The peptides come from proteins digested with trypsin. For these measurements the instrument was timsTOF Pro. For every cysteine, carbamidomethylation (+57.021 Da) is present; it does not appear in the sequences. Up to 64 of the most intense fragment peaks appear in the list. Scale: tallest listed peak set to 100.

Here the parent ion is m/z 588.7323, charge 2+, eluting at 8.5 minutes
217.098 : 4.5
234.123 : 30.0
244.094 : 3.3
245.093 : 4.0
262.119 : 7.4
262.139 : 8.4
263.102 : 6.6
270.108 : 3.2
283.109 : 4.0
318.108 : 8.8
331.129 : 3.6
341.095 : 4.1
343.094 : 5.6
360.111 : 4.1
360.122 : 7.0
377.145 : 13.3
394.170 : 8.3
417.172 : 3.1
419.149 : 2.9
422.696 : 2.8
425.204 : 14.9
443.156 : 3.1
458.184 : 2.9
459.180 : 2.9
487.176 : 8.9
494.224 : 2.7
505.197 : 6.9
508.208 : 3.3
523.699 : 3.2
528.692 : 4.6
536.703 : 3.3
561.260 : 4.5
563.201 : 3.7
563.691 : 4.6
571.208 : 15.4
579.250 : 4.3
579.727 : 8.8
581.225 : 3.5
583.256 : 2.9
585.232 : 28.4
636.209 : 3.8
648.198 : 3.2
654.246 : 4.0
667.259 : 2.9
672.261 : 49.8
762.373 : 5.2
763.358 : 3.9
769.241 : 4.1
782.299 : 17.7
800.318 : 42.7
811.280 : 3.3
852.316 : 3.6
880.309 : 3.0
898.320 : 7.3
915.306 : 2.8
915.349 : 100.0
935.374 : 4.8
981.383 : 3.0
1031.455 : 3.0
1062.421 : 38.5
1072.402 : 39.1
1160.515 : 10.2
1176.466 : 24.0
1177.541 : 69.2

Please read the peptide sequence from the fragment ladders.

A precursor at m/z 588.7323 with charge 2+ means a neutral mass of 1175.450 Da.

Take water plus a proton (19.018) as the start and read the y series from the C-terminus:
y2 262.139: +243.121 = possibly D + K, or R + S
y3 425.204: +163.065 = Y
y4 585.232: +160.028 = C(+57.02)
y5 672.261: +87.029 = S
y6 800.318: +128.057 = Q
y7 915.349: +115.031 = D
y8 1062.421: +147.072 = F
MH+ minus the last y ion: 114.04 = N

b ladder, read from the N-terminal end, beginning with a proton (1.007):
b2 262.119: +261.112 = possibly F + N
b3 377.145: +115.026 = D
b4 505.197: +128.052 = Q

Reading, N- to C-terminus: NFDQSCY(243.121 Da) (unresolved stretches are given as masses).

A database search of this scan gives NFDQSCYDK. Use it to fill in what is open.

The gap of 243.121 is DK, calculated 243.122.
Calculated mass 1175.455 Da; observed 1175.450 Da.

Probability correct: 99%
Interpreted peaks: 234.123 (a2), 244.094 (int. DQ), 245.093 (b2-NH3), 262.119 (b2), 262.139 (y2), 263.102 (int. FD), 360.122 (b3-NH3), 377.145 (b3), 425.204 (y3), 458.184 (y7^2), 505.197 (b4), 579.727 (p-H2O^2), 585.232 (y4), 654.246 (y5-H2O), 672.261 (y5), 782.299 (y6-H2O), 800.318 (y6), 898.320 (b7-NH3), 915.349 (y7), 1062.421 (y8), 1176.466 (p)